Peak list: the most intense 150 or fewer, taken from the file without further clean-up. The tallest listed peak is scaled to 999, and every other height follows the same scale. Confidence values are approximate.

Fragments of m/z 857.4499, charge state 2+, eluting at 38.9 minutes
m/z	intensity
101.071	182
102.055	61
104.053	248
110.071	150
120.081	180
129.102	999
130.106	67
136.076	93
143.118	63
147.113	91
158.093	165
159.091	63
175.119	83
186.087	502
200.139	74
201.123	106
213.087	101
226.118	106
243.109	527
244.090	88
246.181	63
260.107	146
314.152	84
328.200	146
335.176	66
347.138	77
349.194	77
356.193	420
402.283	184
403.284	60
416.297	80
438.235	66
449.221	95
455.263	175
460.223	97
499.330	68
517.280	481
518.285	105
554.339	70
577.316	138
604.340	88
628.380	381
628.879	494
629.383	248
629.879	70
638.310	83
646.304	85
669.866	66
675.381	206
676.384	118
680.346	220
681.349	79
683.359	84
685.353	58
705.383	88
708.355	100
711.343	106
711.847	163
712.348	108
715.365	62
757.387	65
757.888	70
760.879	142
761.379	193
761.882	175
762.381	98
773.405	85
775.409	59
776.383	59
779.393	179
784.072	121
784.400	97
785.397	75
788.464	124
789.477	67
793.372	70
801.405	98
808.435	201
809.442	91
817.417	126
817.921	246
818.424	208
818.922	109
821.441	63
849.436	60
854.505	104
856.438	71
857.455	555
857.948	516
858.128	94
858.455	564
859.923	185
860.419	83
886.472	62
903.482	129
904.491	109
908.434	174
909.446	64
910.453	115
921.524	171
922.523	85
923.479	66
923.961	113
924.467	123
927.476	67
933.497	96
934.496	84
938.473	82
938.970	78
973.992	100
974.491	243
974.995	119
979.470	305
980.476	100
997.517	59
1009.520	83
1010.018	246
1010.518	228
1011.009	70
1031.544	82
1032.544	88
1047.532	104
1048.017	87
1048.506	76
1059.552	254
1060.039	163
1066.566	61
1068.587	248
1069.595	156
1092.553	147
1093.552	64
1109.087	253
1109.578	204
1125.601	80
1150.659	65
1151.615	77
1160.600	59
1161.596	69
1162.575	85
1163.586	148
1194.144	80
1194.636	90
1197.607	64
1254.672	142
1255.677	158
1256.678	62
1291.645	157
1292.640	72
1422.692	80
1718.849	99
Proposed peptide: LSMQWFLKYPC[Propionamide]VK
Certainty: 55%
Not ruled out: none found
Observed mass: 1712.885 Da
Annotated peaks: imm(Q) (101.071), imm(M) (104.053), imm(F) (120.081), y1-H2O (129.102), y1-H2O M+1 (130.106), imm(Y) (136.076), y1 (147.113), imm(W) (159.091), b2 (201.123), y2 (246.181), b3-H2O (314.152), b4 (460.223), y4 (517.280), y4 M+1 (518.285), b5 (646.304), y5 (680.346), y5 M+1 (681.349), y10-NH3++ (683.359), y11++ (757.387), y11++ M+1 (757.888), b12++ (784.400), b6 (793.372), y6 (808.435), y6 M+1 (809.442), y7 (921.524), y7 M+1 (922.523), y8 (1068.587), y8 M+1 (1069.595), b9 (1197.607), y9 (1254.672), y9 M+1 (1255.677), y9 M+2 (1256.678)

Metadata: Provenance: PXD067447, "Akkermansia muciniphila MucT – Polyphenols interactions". Sample: Akkermansia muciniphila ATCC BAA-835. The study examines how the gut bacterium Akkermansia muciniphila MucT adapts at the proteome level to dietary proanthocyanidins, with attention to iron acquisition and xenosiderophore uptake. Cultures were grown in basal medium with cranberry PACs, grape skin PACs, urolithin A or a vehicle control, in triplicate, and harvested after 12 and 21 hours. Recorded for this sample: strain: MucT (ATCC BAA-835); material: cells; medium: basal medium; treatment: vehicle control; time: 12 h. The digestion used trypsin. Instrument: Orbitrap Exploris 480; fragmentation: HCD.